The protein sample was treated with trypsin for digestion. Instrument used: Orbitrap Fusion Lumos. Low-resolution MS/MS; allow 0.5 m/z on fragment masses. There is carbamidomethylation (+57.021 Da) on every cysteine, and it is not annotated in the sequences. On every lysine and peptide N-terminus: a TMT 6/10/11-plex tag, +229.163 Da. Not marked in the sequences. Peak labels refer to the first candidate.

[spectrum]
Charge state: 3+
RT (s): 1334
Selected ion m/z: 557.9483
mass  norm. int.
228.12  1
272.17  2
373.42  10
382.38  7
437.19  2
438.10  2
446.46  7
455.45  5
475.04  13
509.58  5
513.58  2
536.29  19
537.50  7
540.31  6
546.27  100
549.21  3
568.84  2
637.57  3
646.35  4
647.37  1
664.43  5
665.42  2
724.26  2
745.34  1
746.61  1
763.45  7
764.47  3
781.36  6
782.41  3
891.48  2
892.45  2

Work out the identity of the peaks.
y2 (272.17); y4 (536.29); y7 (781.36); y8²⁺ (455.45); b4 (664.43); b5 (763.45); b7²⁺ (475.04); b4-H2O (646.35); b5-H2O²⁺ (373.42); b4-H2O 13C (647.37); b4 13C (665.42); b5 13C (764.47); y7 13C (782.41)

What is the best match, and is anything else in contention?
YIASVQGSTPS[+79.9663]PR (prob. 98%)

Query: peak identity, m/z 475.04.
m/z 475.04 is assigned as b7²⁺, that is, the first 7 residues (YIASVQG), charge 2+.

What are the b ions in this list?
b4, b5 and b7.

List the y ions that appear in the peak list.
y2, y4, y7 and y8.